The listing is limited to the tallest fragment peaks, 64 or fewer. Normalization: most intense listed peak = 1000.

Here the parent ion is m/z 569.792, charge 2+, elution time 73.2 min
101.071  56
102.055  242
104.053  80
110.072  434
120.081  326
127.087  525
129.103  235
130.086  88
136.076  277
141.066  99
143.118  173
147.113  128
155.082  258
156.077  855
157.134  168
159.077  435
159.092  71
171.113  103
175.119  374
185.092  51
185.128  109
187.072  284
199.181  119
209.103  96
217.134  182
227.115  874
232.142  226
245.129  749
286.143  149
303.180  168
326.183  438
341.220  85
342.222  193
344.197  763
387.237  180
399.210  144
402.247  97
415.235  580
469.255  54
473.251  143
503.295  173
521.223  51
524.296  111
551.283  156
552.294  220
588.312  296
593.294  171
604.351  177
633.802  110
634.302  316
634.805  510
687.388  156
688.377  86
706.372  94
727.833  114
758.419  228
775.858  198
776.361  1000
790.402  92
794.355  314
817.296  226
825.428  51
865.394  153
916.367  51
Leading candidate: GLDFLH[+57.0215]SHR
Estimated probability: 40%
Competing matches: none
Observed mass: 1137.569 Da
Fragment assignments: 175.119 -> y1; 399.210 -> y3; 593.294 -> y4; 706.372 -> y5; 171.113 -> b2; 286.143 -> b3; 688.377 -> y5-H2O; 143.118 -> a2; 110.072 -> immonium H; 120.081 -> immonium F

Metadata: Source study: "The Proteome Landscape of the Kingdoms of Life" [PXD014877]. Automated in-StageTip (PreOmics iST) lysis, reduction and alkylation at 95 °C, trypsin/LysC digestion; eukaryotic peptides fractionated into 8 high-pH reversed-phase fractions; nanoLC on uPAC micropillar columns, label-free DDA on Q Exactive HF-X. Recorded for this sample: organism: Gallus gallus; fraction: high-pH fraction 7. The proteins underwent trypsin digestion. Acquired with HCD fragmentation.